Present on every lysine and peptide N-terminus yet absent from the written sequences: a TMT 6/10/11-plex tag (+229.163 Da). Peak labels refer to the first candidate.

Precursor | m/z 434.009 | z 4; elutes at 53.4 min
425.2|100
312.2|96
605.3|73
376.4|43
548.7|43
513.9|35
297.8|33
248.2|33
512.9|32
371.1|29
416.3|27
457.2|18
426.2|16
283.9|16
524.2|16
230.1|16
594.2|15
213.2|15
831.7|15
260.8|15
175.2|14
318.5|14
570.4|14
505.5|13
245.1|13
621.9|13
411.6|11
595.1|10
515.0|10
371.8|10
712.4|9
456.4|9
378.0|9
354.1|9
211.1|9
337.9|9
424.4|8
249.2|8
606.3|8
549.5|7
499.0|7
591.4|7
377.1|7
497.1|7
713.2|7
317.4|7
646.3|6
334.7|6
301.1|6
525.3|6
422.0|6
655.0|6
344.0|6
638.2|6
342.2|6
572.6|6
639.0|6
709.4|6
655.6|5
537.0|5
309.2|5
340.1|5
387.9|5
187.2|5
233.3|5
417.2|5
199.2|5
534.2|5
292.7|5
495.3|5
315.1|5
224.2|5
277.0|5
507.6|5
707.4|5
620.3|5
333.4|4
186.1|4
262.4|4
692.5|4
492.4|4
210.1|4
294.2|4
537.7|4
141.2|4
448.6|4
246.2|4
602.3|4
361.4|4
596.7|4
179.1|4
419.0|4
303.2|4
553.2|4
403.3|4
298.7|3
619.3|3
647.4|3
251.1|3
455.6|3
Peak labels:
175.2  y1
312.2  y2
425.2  y3
213.2  y3²⁺
524.2  y4
638.2  y5
709.4  y6
411.6  y7²⁺
513.9  y9²⁺
570.4  y10²⁺
457.2  b2
594.2  b3
297.8  b3²⁺
707.4  b4
354.1  b4²⁺
456.4  b6²⁺
512.9  b7²⁺
548.7  b8²⁺
605.3  b9²⁺
426.2  y3 isotope
525.3  y4 isotope
Candidates:
1) NIHIFGLANVLHR (0.99)
Modifications: only the fixed ones
Monoisotopic mass: 1732.0099 Da
Matched intensity: 48%
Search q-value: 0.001
Order not shown by the fragments: N1-I2, F5-G6

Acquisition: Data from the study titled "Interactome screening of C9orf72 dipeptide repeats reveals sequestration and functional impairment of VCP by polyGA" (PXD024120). The sample comes from Homo sapiens. Experimental condition: strain: HEK293T; material: cells; extract: streptavidin pull-down of biotinylated proteins; mixed conditions: BioID2 alone, BioID2-polyGP, -polyGA, -polyPA, -polyGR, -polyPR, pools. Digestion was done with trypsin. Run on Orbitrap Fusion Lumos, fragmented with CID. Expect fragment mass errors of up to 0.5 m/z.